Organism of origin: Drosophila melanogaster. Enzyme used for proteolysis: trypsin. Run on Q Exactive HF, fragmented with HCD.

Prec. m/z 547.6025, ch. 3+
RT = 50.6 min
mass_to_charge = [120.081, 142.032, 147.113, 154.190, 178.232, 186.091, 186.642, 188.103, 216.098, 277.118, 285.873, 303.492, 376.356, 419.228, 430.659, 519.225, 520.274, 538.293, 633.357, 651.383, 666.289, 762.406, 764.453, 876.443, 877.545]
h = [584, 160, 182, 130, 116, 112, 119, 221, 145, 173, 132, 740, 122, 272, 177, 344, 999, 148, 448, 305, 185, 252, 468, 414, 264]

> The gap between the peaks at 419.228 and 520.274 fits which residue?
The residue mass of threonine (T) is 101.048, which matches the gap of 101.046.

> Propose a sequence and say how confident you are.
FENQFVNEITSGQK
How sure: secure, 99%
Next best: -

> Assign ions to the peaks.
120.081: imm. F, 147.113: y1, 277.118: b2, 419.228: y4, 519.225: b4, 520.274: y5, 633.357: y6, 666.289: b5, 762.406: y7, 876.443: y8

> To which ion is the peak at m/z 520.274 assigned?
m/z 520.274 is assigned as y5, that is, the last 5 residues (TSGQK), charge 1+.

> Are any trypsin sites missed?
No, none.